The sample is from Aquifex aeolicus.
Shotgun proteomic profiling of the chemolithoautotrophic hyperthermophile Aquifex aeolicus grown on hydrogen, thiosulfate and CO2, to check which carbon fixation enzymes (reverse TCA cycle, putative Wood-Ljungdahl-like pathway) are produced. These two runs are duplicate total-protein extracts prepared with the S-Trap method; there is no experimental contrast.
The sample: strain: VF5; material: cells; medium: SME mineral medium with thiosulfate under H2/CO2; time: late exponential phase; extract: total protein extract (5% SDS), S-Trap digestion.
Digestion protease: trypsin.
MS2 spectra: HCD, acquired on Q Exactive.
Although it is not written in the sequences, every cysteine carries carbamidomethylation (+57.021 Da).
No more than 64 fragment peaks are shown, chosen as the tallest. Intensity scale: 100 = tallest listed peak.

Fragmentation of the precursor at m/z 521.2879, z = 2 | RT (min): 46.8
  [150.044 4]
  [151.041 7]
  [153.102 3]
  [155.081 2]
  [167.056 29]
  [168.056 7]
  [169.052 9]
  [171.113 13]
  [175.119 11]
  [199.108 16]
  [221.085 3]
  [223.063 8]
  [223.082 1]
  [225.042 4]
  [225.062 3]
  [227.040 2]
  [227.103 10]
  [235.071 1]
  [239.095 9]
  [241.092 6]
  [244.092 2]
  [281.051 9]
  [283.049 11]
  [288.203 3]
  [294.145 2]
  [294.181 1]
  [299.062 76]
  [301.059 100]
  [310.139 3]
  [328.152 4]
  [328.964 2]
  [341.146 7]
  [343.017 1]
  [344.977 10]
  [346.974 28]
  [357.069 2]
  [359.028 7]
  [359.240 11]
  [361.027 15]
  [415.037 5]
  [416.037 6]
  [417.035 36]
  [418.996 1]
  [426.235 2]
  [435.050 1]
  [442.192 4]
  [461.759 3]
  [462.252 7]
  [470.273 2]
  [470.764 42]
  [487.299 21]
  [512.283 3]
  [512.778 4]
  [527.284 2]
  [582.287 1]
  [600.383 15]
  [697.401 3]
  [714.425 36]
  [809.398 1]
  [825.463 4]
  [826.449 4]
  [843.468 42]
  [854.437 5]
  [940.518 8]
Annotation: 175.119 is y1 +R, 288.203 is y2 +I, 359.240 is y3 +A, 487.299 is y4 +Q, 600.383 is y5 +I, 714.425 is y6 +N, 843.468 is y7 +E, 940.518 is y8 +P, 470.764 is y8(2+), 199.108 is b2 +TP, 328.152 is b3 +E, 442.192 is b4 +N, 470.273 is y4-NH3, 697.401 is y6-NH3, 825.463 is y7-H2O, 826.449 is y7-NH3, 461.759 is y8-H2O(2+), 462.252 is y8-NH3(2+), 310.139 is b3-H2O, 171.113 is a2, 512.283 is prec-H2O(2+), 512.778 is prec-NH3(2+), 341.146 is PEN internal, 582.287 is PENIQ internal
Peptide call: TPENIQAIR (confident)
PTMs: none | Elemental formula: C44H76N14O15 | Theoretical neutral mass: 1040.5615 Da | Precursor error: -0.2 ppm | Intensity explained: 38% | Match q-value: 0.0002 | From protein: Cell shape-determining protein MreB (mreB, O67013) | Stretches of unproven order: none